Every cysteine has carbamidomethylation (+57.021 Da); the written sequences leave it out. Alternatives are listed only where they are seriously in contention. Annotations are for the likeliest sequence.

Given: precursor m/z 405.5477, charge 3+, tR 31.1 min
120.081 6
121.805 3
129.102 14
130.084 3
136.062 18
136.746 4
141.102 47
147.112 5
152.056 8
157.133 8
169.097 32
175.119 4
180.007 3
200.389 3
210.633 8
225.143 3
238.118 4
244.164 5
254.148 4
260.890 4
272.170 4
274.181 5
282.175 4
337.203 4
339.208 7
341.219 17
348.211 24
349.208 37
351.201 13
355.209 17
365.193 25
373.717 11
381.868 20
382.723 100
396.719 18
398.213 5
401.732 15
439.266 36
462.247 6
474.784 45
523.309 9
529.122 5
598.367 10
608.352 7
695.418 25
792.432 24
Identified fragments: 129.102: y(1)-H2O+, 130.084: y(1)-NH3+, 141.102: a(2)+, 147.112: y(1)+, 169.097: b(2)+, 244.164: y(2)+, 339.208: y(6)-H2O++, 341.219: y(3)+, 348.211: y(6)++, 355.209: internal PTR, 381.868: y(10)+++, 382.723: y(7)-H3PO4++, 439.266: y(8)-H3PO4++, 474.784: y(9)-H3PO4++, 523.309: y(10)-H3PO4++, 598.367: y(5)+, 695.418: y(6)+
Candidate: APALS(+79.97)PTRPPK 0.99
Mods: phosphorylation on S5
Monoisotopic mass: 1213.6220 Da
Intensity explained: 61%
Bonds covered: 7 of 10
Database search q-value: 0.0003
Measured neutral mass: 1213.621 Da
Stretches of unproven order: A3-S5, T7-R8

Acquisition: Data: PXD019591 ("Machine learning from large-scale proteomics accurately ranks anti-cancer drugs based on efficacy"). This one is from Homo sapiens. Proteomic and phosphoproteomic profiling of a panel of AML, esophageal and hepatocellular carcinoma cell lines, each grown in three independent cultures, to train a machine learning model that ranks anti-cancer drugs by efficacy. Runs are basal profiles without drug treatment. Sample details: material: cancer cell line. Proteolytic enzyme: trypsin. Note that the instrument was Q Exactive Plus.